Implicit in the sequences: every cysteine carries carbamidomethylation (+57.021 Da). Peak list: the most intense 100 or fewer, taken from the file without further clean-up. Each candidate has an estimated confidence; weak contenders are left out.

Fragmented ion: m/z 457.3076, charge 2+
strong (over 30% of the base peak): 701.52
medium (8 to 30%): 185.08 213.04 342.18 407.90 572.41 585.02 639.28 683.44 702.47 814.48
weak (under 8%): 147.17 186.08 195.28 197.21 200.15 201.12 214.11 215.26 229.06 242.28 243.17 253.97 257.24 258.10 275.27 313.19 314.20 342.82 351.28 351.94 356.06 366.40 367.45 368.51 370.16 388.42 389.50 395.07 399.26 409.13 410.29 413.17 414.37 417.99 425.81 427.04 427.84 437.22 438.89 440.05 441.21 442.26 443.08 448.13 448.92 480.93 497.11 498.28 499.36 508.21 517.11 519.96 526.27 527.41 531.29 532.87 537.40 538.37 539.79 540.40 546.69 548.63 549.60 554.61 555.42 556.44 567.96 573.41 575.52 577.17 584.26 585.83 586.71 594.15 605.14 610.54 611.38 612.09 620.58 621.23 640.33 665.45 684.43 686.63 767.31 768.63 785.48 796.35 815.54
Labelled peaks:
* 147.17 = y1 +K
* 275.27 = y2 +K
* 388.42 = y3 +L
* 572.41 = y5 +LA
* 701.52 = y6 +E
* 351.28 = y6²⁺
* 814.48 = y7 +L
* 407.90 = y7²⁺
* 213.04 = b2 +VL
* 342.18 = b3 +E
* 526.27 = b5 +LA
* 639.28 = b6 +L
* 767.31 = b7 +K
* 683.44 = y6-H2O
* 508.21 = b5-H2O
* 185.08 = a2
* 389.50 = y3 isotope
* 527.41 = b5 isotope
* 573.41 = y5 isotope
* 640.33 = b6 isotope
* 702.47 = y6 isotope
* 815.54 = y7 isotope
Top hit: VLELALKK (confidence 0.99)
Calculated monoisotopic mass: 912.6008 Da
Precursor error: -0.2 ppm
Matched intensity: 76%
Bonds covered: 6 of 7
Precursor neutral mass: 912.601 Da
Order not fixed by the main ion series: L4-A5

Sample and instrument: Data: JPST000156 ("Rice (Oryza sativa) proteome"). Derived from Oryza sativa. Recorded for this sample: material: undifferentiated cultured cells; extract: tryptic digest. Proteins were digested with trypsin. Note that the instrument was LTQ Orbitrap. Fragments were measured at unit resolution, so match them within 0.5 m/z.